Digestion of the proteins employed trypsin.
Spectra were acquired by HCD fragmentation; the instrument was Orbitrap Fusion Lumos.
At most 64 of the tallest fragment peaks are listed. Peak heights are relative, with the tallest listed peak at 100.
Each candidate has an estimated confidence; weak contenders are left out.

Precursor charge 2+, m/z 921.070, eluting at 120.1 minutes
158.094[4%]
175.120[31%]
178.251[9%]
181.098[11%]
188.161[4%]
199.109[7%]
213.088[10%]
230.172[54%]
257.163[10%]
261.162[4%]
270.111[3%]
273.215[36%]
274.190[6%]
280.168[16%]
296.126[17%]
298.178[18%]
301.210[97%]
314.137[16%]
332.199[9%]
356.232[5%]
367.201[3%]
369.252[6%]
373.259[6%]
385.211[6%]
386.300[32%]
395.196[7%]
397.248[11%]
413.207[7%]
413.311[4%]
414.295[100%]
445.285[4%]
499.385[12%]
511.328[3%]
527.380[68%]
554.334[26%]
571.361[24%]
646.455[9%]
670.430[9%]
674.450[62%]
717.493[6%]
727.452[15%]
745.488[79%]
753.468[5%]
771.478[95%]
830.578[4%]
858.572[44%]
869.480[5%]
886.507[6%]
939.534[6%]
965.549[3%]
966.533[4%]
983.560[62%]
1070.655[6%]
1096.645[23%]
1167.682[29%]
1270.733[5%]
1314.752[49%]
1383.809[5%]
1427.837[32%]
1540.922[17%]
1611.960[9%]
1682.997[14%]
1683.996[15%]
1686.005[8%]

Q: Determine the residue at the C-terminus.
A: The residue is arginine (R).

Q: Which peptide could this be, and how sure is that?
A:
1) [TMT6plex]-AIIFALPDTVPTVVR (99%)

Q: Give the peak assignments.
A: 414.295 b2, 301.210 b1, 771.478 y7, 745.488 b5, 527.380 b3, 983.560 y9, 674.450 b4, 230.172 tag ion, 1314.752 y12, 858.572 b6, 273.215 a1, 386.300 a2, 1427.837 y13, 175.120 y1, 1167.682 y11, 554.334 y5-NH3, 571.361 y5, 1096.645 y10, 298.178 internal TVP, 1540.922 y14, 296.126 internal PDT-H2O, 280.168 internal TVP-H2O, 314.137 internal PDT, 499.385 a3, 397.248 internal VPTV, 181.098 internal PT-H2O, 257.163 y2-NH3, 213.088 internal PD, 646.455 a4, 332.199 internal IFA, 670.430 y6, 199.109 internal PT, 413.207 internal PDTV, 717.493 a5, 373.259 y3, 886.507 y8, 1070.655 b8, 274.190 y2, 753.468 y7-H2O, 356.232 y3-NH3, 869.480 y8-NH3, 445.285 internal IIFA, 830.578 a6, 261.162 internal IF, 158.094 y1-NH3, 966.533 y9-NH3, 965.549 y9-H2O

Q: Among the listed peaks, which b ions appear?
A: b1, b2, b3, b4, b5, b6 and b8.

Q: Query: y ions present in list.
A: y1, y2, y3, y5, y6, y7, y8, y9, y10, y11, y12, y13 and y14.